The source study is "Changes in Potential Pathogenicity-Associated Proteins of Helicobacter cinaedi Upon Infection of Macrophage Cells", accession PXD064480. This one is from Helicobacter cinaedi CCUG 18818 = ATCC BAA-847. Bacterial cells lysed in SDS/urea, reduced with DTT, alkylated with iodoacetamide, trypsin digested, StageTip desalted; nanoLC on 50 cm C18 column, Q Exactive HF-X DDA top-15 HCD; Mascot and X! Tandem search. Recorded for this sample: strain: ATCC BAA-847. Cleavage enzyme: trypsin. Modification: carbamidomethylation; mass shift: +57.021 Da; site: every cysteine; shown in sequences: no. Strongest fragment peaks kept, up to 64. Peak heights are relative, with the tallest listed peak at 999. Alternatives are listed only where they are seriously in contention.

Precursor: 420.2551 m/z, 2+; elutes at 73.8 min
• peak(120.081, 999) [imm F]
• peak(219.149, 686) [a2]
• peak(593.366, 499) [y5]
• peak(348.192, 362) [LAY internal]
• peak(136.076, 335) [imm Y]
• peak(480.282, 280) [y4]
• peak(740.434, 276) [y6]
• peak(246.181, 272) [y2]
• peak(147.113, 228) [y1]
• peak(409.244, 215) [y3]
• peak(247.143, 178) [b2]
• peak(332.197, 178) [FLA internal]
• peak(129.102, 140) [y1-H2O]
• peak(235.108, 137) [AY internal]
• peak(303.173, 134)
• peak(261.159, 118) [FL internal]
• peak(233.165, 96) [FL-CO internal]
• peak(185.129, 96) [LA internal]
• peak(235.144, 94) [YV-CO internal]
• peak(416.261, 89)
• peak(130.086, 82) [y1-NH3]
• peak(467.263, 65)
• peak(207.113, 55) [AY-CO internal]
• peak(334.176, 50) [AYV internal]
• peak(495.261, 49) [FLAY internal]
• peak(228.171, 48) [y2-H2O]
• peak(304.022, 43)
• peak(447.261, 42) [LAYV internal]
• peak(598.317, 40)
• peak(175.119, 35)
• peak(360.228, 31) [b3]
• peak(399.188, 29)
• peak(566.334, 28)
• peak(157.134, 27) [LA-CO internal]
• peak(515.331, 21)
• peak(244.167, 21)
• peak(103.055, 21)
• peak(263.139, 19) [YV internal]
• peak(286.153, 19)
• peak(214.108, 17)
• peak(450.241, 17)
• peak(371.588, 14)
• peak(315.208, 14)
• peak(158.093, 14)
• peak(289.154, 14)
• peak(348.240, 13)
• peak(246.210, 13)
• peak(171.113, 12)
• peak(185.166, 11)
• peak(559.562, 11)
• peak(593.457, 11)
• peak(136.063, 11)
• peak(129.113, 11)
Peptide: VFLAYVK
Posterior probability: 99%
Modifications: none | Elemental formula: C43H66N8O9 | Bonds covered: 6 of 6 | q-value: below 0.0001 | Order not fixed by the main ion series: none